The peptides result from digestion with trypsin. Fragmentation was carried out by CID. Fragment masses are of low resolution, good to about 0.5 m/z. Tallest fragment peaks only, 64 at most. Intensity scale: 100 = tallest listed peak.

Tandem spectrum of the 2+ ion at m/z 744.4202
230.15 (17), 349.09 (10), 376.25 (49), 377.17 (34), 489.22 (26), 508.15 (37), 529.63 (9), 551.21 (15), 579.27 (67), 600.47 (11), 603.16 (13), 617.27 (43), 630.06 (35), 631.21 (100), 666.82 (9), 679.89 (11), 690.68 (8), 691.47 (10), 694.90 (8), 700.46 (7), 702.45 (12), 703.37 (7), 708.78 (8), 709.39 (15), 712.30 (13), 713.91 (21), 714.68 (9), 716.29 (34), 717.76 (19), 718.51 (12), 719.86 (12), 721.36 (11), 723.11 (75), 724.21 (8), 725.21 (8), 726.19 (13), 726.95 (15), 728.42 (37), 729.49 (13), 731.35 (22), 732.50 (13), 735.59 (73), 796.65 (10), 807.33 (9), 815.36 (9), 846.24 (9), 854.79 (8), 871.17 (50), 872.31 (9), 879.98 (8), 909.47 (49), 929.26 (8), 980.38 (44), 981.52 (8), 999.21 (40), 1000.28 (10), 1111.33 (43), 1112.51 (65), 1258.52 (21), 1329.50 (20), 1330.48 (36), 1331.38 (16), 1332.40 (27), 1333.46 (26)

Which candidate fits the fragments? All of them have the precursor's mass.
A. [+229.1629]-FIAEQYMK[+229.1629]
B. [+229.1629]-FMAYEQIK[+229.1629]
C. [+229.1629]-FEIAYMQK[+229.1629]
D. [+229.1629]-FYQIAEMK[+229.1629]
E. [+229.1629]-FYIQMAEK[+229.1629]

The answer is B.

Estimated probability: 0.99
Explained peaks:
- a1, 349.09
- y1, 376.25
- y2, 489.22
- b2, 508.15
- a3, 551.21
- b3, 579.27
- y3, 617.27
- b4-NH3, 725.21
- prec-H2O++, 735.59
- b5, 871.17
- b5 13C, 872.31
- y5, 909.47
- y6, 980.38
- y6 13C, 981.52
- b6, 999.21
- b6 13C, 1000.28
- y7, 1111.33
- b7, 1112.51